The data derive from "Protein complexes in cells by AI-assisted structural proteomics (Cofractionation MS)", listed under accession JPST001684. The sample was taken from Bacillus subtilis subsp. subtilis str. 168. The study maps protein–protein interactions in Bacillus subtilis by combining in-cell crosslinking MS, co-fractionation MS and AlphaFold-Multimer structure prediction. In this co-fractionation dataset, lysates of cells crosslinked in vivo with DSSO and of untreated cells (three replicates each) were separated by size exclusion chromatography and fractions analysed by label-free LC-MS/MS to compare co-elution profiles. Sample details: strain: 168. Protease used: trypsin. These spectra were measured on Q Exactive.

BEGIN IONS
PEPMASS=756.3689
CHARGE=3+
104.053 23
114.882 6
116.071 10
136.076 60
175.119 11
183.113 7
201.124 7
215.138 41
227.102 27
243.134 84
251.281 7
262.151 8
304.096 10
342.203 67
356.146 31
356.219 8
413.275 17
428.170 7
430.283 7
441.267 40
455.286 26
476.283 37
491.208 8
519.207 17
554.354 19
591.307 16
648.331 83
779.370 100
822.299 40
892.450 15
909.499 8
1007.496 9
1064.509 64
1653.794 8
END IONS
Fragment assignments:
m/z 104.053: imm M
m/z 136.076: imm Y
m/z 175.119: y1
m/z 215.138: a2
m/z 227.102: internal-PE
m/z 243.134: b2
m/z 262.151: y2
m/z 304.096: internal-MGD
m/z 342.203: b3
m/z 356.146: internal-PEE
m/z 413.275: a4
m/z 441.267: b4
m/z 455.286: internal-E(me)VVI
m/z 476.283: y4
m/z 519.207: internal-PEEY
m/z 554.354: b5
m/z 591.307: y5
m/z 648.331: y6
m/z 779.370: y7
m/z 892.450: y8
m/z 909.499: b8
m/z 1007.496: y9
m/z 1064.509: y10
Proposed peptide: VE(me)VVIPEEYMGDIMGDITSR, probability 0.90
Modified residues: methylation on E2
Molecular formula: C98H159N23O34S2
Calculated monoisotopic mass: 2266.0861 Da
Error: -0.6 ppm
Explained intensity: 88%
Cleavages seen: 14 of 19
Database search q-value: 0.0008
Protein match: Elongation factor G (fusA, P80868)
Taxon: Bacillus subtilis
Order not fixed by the main ion series: V1-E2, P6-E8, Y9-M10, I17-T18